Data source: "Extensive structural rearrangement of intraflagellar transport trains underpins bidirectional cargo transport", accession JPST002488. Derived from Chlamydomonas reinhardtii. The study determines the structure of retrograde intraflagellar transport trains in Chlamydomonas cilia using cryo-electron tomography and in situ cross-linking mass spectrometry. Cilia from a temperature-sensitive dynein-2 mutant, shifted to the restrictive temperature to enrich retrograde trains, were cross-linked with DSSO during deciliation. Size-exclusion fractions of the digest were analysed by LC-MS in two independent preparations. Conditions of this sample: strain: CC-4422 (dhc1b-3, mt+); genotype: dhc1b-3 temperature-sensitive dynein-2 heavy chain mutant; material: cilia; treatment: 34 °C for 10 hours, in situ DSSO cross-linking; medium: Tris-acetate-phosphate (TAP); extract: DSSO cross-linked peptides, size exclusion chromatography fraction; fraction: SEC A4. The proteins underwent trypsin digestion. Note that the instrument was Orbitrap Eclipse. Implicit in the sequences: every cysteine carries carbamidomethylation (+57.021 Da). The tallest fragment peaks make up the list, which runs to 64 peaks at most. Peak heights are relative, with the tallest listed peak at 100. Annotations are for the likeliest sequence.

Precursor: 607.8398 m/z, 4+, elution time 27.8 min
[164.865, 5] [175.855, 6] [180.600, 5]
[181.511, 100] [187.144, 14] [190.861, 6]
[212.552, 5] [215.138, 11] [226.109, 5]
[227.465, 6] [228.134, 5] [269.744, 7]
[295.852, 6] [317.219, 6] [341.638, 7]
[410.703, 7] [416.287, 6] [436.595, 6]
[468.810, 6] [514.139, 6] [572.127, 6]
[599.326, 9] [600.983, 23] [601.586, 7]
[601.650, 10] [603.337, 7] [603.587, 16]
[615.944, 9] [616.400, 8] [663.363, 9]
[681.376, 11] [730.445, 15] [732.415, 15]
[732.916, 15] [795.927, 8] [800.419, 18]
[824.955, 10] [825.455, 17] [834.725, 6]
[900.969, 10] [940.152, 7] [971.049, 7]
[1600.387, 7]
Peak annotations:
* 317.219 = y3+ +LGK
* 416.287 = y4+ +V
* 616.400 = y6+ +TV
* 730.445 = y7+ +N
* 732.415 = y14++
* 824.955 = y16++ +AN
* 681.376 = b6+
* 800.419 = b15++
* 663.363 = b6-H2O+
* 603.337 = precursor-H2O++++
* 603.587 = precursor-NH3++++
* 732.916 = y14++ isotope
* 825.455 = y16++ isotope
Proposed peptides:
1. MVHLSLVANPSHLEAVNTVVLGK, probable
Monoisotopic mass: 2427.3308 Da; Precursor mass error: -0.3 ppm; Explained intensity: 32%; Cleavages seen: 8 of 22; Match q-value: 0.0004; Precursor neutral mass: 2427.330 Da